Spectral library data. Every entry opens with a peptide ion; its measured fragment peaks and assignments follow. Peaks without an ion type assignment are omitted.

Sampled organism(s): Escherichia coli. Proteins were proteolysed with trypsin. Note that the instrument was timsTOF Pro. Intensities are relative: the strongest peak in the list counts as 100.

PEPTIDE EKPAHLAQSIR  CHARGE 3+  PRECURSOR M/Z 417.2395
271.175 [5] <y2-NH3>,
306.156 [8] <internal-PAH>,
375.233 [5] <y3>,
408.224 [4] <b4-H2O>,
448.262 [7] <y8++>,
486.260 [6] <y4-NH3>,
503.289 [7] <y4>,
574.327 [100] <y5>,
687.408 [52] <y6>,
807.441 [5] <y7-NH3>,
824.468 [21] <y7>,
878.463 [4] <y8-NH3>,
895.500 [7] <y8>
ID confidence: 99%

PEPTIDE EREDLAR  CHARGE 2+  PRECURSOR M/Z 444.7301
286.153 [23] <b2>,
359.239 [28] <y3>,
474.265 [6] <y4>,
530.215 [100] <b4>,
585.298 [8] <y5-H2O>,
603.307 [20] <y5>,
643.300 [40] <b5>,
714.335 [39] <b6>,
742.370 [6] <y6-NH3>,
888.452 [61] <parent>
ID confidence: 95%